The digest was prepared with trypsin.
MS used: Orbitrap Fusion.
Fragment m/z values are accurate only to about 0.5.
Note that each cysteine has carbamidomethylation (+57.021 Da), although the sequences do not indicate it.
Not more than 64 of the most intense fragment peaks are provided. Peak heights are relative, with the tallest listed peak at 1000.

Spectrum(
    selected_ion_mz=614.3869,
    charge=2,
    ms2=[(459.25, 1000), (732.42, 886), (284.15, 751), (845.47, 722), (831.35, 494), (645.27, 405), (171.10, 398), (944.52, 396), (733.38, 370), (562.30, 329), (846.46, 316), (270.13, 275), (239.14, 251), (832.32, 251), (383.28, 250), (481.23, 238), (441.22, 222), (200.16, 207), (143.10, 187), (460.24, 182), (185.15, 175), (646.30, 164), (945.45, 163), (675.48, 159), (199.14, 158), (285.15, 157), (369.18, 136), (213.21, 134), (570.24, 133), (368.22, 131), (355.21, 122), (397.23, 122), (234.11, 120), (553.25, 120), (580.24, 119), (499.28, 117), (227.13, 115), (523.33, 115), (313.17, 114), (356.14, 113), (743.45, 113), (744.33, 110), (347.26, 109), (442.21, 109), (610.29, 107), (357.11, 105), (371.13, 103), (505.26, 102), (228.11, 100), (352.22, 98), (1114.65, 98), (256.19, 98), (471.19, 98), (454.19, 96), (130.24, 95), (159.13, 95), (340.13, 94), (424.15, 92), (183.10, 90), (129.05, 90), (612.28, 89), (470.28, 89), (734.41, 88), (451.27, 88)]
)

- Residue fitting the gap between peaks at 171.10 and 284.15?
  For a gap of 113.05, the match is leucine or isoleucine (L/I), with residue mass 113.08.

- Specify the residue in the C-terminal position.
  It is lysine (K).

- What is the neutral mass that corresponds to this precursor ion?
  (m/z − 1.00728) × 2 = 1226.759 Da.

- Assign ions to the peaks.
  129.05: y(1)-H2O
143.10: a(2)
171.10: b(2)
234.11: y(2)
256.19: a(3)
284.15: b(3)
347.26: y(3)
355.21: a(4)
383.28: b(4)
505.26: y(5)
553.25: b(6)
562.30: y(6)
675.48: y(7)
732.42: y(8)
733.38: y(8) iso1
845.47: y(9)
846.46: y(9) iso1
944.52: y(10)
945.45: y(10) iso1
1114.65: y(12)

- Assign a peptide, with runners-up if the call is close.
  IGIVLGLGGTISK [99%]

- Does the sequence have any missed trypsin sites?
  Zero missed sites.

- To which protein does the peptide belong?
  NAD-dependent epimerase/dehydratase (Tery_3948, Q10XP8), residues 172 to 184.

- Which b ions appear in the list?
  b2, b3, b4 and b6.

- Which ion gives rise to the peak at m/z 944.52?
  The signal at m/z 944.52 corresponds to y(10), namely the last 10 residues (VLGLGGTISK), charge 1+.